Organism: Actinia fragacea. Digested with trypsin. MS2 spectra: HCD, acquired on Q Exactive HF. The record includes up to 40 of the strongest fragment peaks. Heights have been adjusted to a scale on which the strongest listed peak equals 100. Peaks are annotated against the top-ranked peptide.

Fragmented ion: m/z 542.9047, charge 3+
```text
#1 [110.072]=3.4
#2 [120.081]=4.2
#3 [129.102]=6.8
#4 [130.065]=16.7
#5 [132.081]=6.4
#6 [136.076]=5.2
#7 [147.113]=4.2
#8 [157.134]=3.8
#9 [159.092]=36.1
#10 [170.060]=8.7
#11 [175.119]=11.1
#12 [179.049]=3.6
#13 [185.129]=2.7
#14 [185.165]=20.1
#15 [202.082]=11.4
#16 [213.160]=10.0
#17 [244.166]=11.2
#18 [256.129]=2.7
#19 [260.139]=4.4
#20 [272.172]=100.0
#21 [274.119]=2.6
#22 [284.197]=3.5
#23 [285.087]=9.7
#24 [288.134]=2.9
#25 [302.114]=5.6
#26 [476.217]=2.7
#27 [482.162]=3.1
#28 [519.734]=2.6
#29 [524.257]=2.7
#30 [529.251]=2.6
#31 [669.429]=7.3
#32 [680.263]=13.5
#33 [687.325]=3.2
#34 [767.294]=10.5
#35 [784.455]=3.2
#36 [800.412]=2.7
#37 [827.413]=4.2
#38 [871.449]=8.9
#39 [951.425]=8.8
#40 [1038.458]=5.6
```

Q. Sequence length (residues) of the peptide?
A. Its length is 13 residues.

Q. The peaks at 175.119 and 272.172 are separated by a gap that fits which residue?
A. A residue mass of 97.053, that of proline (P), matches the observed gap of 97.053.

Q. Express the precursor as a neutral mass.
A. Evaluating 3 × (m/z − 1.00728) gives 1625.692 Da.

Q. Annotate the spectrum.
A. 110.07 (H immonium) | 159.09 (W immonium) | 175.12 (y1) | 260.14 (int(TW-CO)) | 272.17 (y2) | 274.12 (a2) | 288.13 (int(TW)) | 302.11 (b2) | 476.22 (y8++) | 482.16 (int(NDHD)) | 519.73 (y9++) | 524.26 (y4) | 680.26 (int(PTNDHD)) | 951.43 (y8) | 1038.46 (y9)

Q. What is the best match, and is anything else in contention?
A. WDTWSPTNDHDPR
Chance of being right: 99%